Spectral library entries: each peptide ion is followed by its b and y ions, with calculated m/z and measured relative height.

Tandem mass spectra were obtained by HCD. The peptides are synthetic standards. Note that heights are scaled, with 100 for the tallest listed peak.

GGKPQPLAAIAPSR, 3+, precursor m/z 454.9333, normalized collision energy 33
#1 175.119=18 (y1)
#2 180.106=14 (y3++)
#3 215.624=4 (y4++)
#4 234.632=10 (b5++)
#5 243.145=4 (b3)
#6 262.151=5 (y2)
#7 272.166=2 (y5++)
#8 283.158=24 (b6++)
#9 339.700=7 (b7++)
#10 340.198=8 (b4)
#11 359.204=79 (y3)
#12 375.219=8 (b8++)
#13 410.737=4 (b9++)
#14 430.241=100 (y4)
#15 468.257=96 (b5)
#16 543.325=51 (y5)
#17 565.309=8 (b6)
#18 614.362=47 (y6)
#19 678.393=11 (b7)
#20 685.399=69 (y7)
#21 749.430=16 (b8)
#22 798.483=3 (y8)
#23 820.468=24 (b9)
#24 895.536=2 (y9)
#25 933.552=2 (b10)

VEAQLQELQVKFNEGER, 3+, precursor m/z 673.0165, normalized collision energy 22
#1 229.118=37 (b2)
#2 300.155=5 (b3)
#3 428.214=5 (b4)
#4 541.298=7 (b5)
#5 674.846=7 (y11++)
#6 738.876=24 (y12++)
#7 795.418=34 (y13++)
#8 859.447=22 (y14++)
#9 894.966=100 (y15++)
#10 959.487=12 (y16++)

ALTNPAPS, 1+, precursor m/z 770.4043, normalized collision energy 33
#1 185.128=16 (b2)
#2 203.103=100 (y2)
#3 274.140=5 (y3)
#4 286.176=9 (b3)
#5 371.193=38 (y4)
#6 400.219=12 (b4)
#7 485.235=5 (y5)
#8 497.272=14 (b5)
#9 568.309=15 (b6)
#10 665.362=2 (b7)

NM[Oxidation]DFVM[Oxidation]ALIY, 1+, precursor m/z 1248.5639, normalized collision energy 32
#1 262.086=51 (b2)
#2 377.113=100 (b3)
#3 524.181=84 (b4)
#4 623.249=45 (b5)
#5 770.285=21 (b6)
#6 841.322=33 (b7)
#7 954.406=17 (b8)

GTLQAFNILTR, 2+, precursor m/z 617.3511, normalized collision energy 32
#1 159.076=7 (b2)
#2 175.119=9 (y1)
#3 272.160=4 (b3)
#4 276.167=15 (y2)
#5 389.251=19 (y3)
#6 400.219=3 (b4)
#7 471.256=3 (b5)
#8 481.775=2 (y8++)
#9 502.335=10 (y4)
#10 616.378=27 (y5)
#11 763.446=64 (y6)
#12 834.483=100 (y7)
#13 962.542=45 (y8)
#14 1075.626=6 (y9)

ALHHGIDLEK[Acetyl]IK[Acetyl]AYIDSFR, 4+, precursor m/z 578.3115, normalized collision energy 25
#1 175.119=1 (y1)
#2 315.180=4 (b6++)
#3 319.169=6 (y5++)
#4 322.187=2 (y2)
#5 372.693=4 (b7++)
#6 386.208=1 (b10+++)
#7 400.701=8 (y6++)
#8 409.219=16 (y3)
#9 429.235=4 (b8++)
#10 480.605=32 (b12+++)
#11 493.756=7 (b9++)
#12 504.284=12 (b13+++)
#13 521.272=9 (y8++)
#14 524.246=68 (y4)
#15 558.638=1 (b14+++)
#16 577.814=3 (y9++)
#17 578.809=100 (b10++)
#18 629.352=5 (b6)
#19 635.351=41 (b11++)
#20 637.330=57 (y5)
#21 662.867=2 (y10++)
#22 720.404=38 (b12++)
#23 744.379=5 (b7)
#24 755.922=59 (b13++)
#25 800.394=50 (y6)
#26 837.454=14 (b14++)
#27 857.463=5 (b8)
#28 871.431=49 (y7)
#29 986.505=7 (b9)
#30 1041.536=12 (y8)
#31 1156.611=8 (b10)
#32 1269.695=5 (b11)

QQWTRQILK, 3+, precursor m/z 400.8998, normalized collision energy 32
#1 147.113=100 (y1)
#2 257.124=5 (b2)
#3 260.197=41 (y2)
#4 350.680=5 (b5++)
#5 373.281=6 (y3)
#6 379.748=62 (y6++)
#7 414.709=3 (b6++)
#8 472.787=51 (y7++)
#9 501.340=5 (y4)
#10 527.793=16 (b8++)
#11 536.817=3 (y8++)
#12 700.353=6 (b5)
#13 758.488=11 (y6)
#14 828.411=2 (b6)
#15 944.568=2 (y7)

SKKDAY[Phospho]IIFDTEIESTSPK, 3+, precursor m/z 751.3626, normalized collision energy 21
#1 147.113=7 (y1)
#2 244.166=13 (y2)
#3 331.198=13 (y3)
#4 500.249=69 (b8++)
#5 519.277=15 (y5)
#6 573.783=48 (b9++)
#7 627.298=12 (y11++)
#8 631.297=52 (b10++)
#9 648.320=36 (y6)
#10 681.821=53 (b11++)
#11 746.342=100 (b12++)
#12 761.404=61 (y7)
#13 802.884=44 (b13++)
#14 867.405=39 (b14++)
#15 886.407=14 (b7)
#16 890.447=27 (y8)
#17 961.445=15 (b16++)
#18 991.494=28 (y9)
#19 999.491=30 (b8)
#20 1004.961=26 (b17++)
#21 1106.521=32 (y10)
#22 1253.590=31 (y11)